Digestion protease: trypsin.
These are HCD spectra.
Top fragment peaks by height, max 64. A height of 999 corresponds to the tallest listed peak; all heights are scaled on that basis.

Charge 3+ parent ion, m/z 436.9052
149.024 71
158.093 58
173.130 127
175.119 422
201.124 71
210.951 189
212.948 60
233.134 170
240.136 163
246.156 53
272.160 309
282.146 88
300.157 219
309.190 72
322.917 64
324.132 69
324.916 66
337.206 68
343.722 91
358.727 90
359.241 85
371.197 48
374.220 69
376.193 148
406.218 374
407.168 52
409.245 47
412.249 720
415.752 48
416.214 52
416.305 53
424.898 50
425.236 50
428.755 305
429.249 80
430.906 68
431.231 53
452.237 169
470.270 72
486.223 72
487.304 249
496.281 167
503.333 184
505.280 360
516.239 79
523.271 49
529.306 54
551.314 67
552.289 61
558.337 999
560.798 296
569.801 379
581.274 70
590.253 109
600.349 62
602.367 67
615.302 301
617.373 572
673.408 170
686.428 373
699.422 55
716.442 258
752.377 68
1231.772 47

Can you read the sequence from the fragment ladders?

The precursor at m/z 436.9052, charge 3+, has a neutral mass of 1307.694 Da.

y series | from C-terminus | start H2O + H+ (19.018):
y1 175.119: +156.101 = R
y2 246.156: +71.037 = A
y3 359.241: +113.085 = L/I
y4 487.304: +128.063 = Q
y5 558.337: +71.033 = A
y6 686.428: +128.091 = K
Step from the final y ion to the whole peptide (MH+): 622.27 = a stretch of undetermined residues

Stepping through the b ions from the N-terminus, beginning from a proton (1.007):
b2 300.157: +299.150 = possibly L/I + W
b3 371.197: +71.040 = A
b4 486.223: +115.026 = D

Between the cleavages of b 486.223 and y 686.428, by the precursor mass: 137.06 = H

Reading, N- to C-terminus: [299.150]ADHKAQLAR (unresolved stretches are given as masses). Mass does not tell L from I, so L stands for either.

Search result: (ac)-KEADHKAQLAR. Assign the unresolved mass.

- (ac)-KE: calculated 299.148, observed 299.150
Its calculated mass is 1307.695 Da, and the precursor gives 1307.694.

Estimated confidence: fairly confident, 95%
Annotated peaks: y(5) = 558.337 | y(7)++ = 412.249 | y(1) = 175.119 | y(10)++ = 569.801 | y(6) = 686.428 | y(9)++ = 505.280 | a(2) = 272.160 | y(10)-H2O++ = 560.798 | y(4) = 487.304 | b(2) = 300.157 | y(9)-H2O++ = 496.281 | b(6)++ = 376.193 | y(6)++ = 343.722 | b(2)-H2O = 282.146 | y(3) = 359.241 | y(4)-NH3 = 470.270 | b(4) = 486.223 | int(ADH) = 324.132 | precursor-H2O+++ = 430.906 | y(1)-NH3 = 158.093 | precursor-NH3+++ = 431.231 | y(2) = 246.156 | b(9)-H2O++ = 523.271 | b(3) = 371.197